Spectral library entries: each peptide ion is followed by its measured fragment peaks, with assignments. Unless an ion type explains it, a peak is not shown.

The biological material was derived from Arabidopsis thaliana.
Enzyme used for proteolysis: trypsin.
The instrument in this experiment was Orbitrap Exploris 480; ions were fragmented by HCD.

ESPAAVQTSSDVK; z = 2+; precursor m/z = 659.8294
141.103: 33 = int. PA-CO
169.097: 28 = int. PA
240.137: 60 = int. PAA
367.163: 49 = b4-H2O
438.199: 41 = b5-H2O
551.793: 100 = y11^2
636.323: 32 = y6
747.359: 39 = y7-NH3
764.380: 62 = y7
863.457: 83 = y8
934.491: 50 = y9
1005.538: 64 = y10
ID confidence: confident, 99%